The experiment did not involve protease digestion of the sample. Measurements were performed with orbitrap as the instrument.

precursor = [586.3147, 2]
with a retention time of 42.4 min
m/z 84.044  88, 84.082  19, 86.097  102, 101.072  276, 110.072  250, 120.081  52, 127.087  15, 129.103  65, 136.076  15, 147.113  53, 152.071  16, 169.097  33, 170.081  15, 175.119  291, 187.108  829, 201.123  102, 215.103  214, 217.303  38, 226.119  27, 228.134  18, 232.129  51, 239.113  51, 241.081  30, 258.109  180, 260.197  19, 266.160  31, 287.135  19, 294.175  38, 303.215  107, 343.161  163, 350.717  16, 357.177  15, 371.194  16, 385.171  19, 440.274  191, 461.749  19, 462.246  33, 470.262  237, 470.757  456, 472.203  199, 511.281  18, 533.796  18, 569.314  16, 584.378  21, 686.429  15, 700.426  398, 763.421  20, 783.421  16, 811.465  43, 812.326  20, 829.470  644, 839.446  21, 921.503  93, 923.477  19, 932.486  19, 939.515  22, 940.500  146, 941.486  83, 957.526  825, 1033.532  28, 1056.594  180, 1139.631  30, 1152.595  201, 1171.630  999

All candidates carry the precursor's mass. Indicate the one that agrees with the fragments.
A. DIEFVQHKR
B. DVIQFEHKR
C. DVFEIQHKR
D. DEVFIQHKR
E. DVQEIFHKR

E = DVQEIFHKR. Matching b and y ions: 4 for A, 7 for B, 6 for C, 4 for D and 12 for E.

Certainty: 99%
What each peak is: 84.044 (imm E-H2O), 84.082 (imm K-NH3), 86.097 (imm L/I), 101.072 (imm Q), 110.072 (imm H), 120.081 (imm F), 175.119 (y1), 187.108 (a2), 215.103 (b2), 228.134 (internal VQ), 258.109 (internal QE), 266.160 (internal HK), 294.175 (y4++), 303.215 (y2), 343.161 (b3), 350.717 (y5++), 357.177 (internal VQE), 371.194 (internal QEI), 440.274 (y3), 470.262 (y7-H2O++), 470.757 (y7-NH3++), 472.203 (b4), 700.426 (y5), 811.465 (y6-H2O), 829.470 (y6), 939.515 (y7-H2O), 940.500 (y7-NH3), 957.526 (y7), 1056.594 (y8), 1171.630 (precursor)